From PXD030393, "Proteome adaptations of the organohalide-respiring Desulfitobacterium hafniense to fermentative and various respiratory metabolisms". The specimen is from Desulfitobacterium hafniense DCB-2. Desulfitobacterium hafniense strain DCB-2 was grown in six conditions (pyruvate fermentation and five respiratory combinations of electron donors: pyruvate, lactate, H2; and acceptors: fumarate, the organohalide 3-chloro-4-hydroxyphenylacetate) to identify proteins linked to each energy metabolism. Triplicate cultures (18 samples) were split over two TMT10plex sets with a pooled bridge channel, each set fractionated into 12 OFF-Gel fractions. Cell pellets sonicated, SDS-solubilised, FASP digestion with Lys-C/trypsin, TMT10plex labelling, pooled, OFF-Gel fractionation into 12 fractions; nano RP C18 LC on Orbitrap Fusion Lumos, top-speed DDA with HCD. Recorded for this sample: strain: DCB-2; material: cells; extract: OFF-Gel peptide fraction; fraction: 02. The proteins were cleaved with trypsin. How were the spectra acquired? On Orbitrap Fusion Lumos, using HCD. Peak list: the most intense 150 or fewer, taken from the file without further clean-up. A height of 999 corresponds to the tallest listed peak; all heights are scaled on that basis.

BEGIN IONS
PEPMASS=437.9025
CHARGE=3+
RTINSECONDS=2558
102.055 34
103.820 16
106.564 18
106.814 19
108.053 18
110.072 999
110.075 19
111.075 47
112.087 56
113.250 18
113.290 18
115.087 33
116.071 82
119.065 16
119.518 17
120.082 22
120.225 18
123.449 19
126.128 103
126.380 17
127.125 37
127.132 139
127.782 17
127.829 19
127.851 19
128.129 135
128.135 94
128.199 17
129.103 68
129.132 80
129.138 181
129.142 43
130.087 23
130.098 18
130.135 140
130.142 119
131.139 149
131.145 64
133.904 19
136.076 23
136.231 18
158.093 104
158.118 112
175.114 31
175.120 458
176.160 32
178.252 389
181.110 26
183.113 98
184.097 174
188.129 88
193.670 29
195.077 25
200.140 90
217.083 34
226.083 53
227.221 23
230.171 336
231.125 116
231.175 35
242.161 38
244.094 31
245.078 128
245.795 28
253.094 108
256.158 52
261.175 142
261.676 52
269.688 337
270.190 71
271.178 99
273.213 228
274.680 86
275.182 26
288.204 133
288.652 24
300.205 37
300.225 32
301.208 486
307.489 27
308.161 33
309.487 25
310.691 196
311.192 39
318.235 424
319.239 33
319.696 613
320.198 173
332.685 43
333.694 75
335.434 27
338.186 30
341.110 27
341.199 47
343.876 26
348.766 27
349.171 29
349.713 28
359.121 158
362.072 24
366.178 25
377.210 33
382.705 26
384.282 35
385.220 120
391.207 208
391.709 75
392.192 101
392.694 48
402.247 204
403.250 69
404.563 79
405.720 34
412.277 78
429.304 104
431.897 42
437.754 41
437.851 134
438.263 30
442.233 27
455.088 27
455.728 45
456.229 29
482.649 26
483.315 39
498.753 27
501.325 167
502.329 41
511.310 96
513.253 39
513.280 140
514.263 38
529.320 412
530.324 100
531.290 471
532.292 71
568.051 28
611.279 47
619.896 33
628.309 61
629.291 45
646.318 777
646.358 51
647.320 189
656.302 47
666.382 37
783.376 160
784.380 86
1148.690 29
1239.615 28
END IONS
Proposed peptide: [+229.1629]-AK[+100.0160]HDENIR
Conf.: 90%
Could also be: none in contention
Modifications: a TMT 6/10/11-plex tag on the N-terminus and succinylation on K2
Chemical formula: C52[13C]4H91N16[15N]O19
Calculated monoisotopic mass: 1310.6782 Da
Matched intensity: 61%
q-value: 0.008
Organism: Desulfitobacterium hafniense
Measured neutral mass: 1310.686 Da
Assignments:
  110.072 imm(H)
  646.318 y5
  301.208 b1
  531.290 y4
  175.120 y1
  529.320 b2
  230.171 whole tag
  273.213 a1
  391.207 b4^2
  402.247 y3
  647.320 y5 iso1
  129.138 reporter
  501.325 a2
  783.376 y6
  359.121 DEN internal
  131.139 reporter
  130.135 reporter
  513.280 y4-H2O
  127.132 reporter
  128.129 reporter
  288.204 y2
  245.078 DE internal
  385.220 y3-NH3
  130.142 reporter
  253.094 HD internal
  158.093 y1-NH3
  126.128 reporter
  392.192 y6^2
  530.324 b2 iso1
  271.178 y2-NH3
  511.310 b2-H2O
  128.135 reporter
  784.380 y6 iso1
  129.132 reporter
  333.694 b3^2
  391.709 b4^2 iso1
  532.292 y4 iso1
  403.250 y3 iso1
  131.145 reporter
  628.309 y5-H2O
  112.087 imm(R-NH3)
  226.083 EN-H2O internal
  256.158 b2-H2O^2
  392.694 y6^2 iso1
  111.075 imm(H) iso1
  455.728 b5^2
  629.291 y5-NH3
  129.142 reporter
  431.897 parent-H2O^3
  502.329 a2 iso1
  514.263 y4-NH3
  127.125 reporter
  666.382 b3
  231.175 whole tag iso1
  102.055 imm(E)
  217.083 DE-CO internal
  244.094 EN internal
  338.186 K[+100.0160]H-CO internal
  456.229 b5^2 iso1
  341.110 DEN-H2O internal
  366.178 K[+100.0160]H internal